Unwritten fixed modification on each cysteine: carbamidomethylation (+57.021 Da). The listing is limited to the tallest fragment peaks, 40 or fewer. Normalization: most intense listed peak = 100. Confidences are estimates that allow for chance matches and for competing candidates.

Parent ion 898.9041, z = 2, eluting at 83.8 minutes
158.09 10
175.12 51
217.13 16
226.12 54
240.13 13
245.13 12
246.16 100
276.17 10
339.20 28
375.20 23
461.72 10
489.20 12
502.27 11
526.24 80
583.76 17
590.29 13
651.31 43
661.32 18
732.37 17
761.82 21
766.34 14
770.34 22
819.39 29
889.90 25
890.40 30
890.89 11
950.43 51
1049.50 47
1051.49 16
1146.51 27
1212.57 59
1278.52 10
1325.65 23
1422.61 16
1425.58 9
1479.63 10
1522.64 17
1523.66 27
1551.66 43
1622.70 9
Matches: {"GSLPFEDERDFEEAR": "almost certain"}
Formula: C77H113N21O29; Theoretical neutral mass: 1795.8013 Da; Explained intensity: 63%; Cleavages seen: 10 of 14; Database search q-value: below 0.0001; Source protein: Metallo-beta-lactamase family protein (SPO3036, Q5LP16); Position in protein: 49-63; Protein's organism: Ruegeria pomeroyi; Neutral mass: 1795.794 Da
Ions assigned: 175.12 = y(1) +R; 246.16 = y(2) +A; 375.20 = y(3) +E; 651.31 = y(5) +FE; 766.34 = y(6) +D; 461.72 = y(7)^2+ +R; 526.24 = y(8)^2+ +E; 583.76 = y(9)^2+ +D; 770.34 = y(12)^2+ +PFE; 502.27 = b(5); 1146.51 = b(10); 1422.61 = b(12) +FE; 1551.66 = b(13) +E; 1622.70 = b(14) +A; 158.09 = y(1)-17; 1278.52 = y(10)-17; 1425.58 = y(11)-17; 1522.64 = y(12)-17; 761.82 = y(12)-17^2+; 240.13 = b(3)-18; 1523.66 = a(13); 889.90 = precursor-18^2+; 890.40 = precursor-17^2+; 217.13 = PF-28 internal; 245.13 = PF internal; 489.20 = PFED internal
Probable second peptide in the scan: SGTPQLYVMSAAGGEATR [z=2] - 276.17 = y(2); 590.29 = y(6); 661.32 = y(7); 732.37 = y(8); 819.39 = y(9); 950.43 = y(10); 1049.50 = y(11); 1212.57 = y(12); 1325.65 = y(13)

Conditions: Species in the dataset: Alteromonas macleodii and Ruegeria pomeroyi DSS-3. The sample: strain: DSS-3; material: cells; medium: glucose + acetate. The digesting enzyme was trypsin. The instrument used was Orbitrap Fusion.